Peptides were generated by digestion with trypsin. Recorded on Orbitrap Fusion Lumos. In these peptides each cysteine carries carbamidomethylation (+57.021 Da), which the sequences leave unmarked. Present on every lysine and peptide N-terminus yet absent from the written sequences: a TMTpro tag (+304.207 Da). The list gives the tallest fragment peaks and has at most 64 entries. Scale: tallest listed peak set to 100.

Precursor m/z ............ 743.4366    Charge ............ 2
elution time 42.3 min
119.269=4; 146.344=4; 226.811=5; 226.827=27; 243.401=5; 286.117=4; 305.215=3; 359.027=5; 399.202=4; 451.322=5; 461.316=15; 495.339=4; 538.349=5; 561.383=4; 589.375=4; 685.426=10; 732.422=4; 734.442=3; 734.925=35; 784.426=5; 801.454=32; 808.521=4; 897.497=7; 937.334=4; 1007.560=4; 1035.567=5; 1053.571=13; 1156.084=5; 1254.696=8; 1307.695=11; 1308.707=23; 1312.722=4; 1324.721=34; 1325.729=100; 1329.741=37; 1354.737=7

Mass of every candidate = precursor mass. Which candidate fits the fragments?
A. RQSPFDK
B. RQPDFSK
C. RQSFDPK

Option: B; peptide: RQPDFSK. Totals of matched b and y ions: 5 for A, 8 for B and 5 for C.

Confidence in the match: 99%
Peak labels: cleaved tag at 305.215, y_1 at 451.322, b_1 at 461.316, y_2 at 538.349, a_2 at 561.383, b_2 at 589.375, y_3 at 685.426, parent-H2O(2+) at 734.442, parent-NH3(2+) at 734.925, b_4-NH3 at 784.426, b_4 at 801.454, y_5 at 897.497, y_6-H2O at 1007.560, b_6 at 1035.567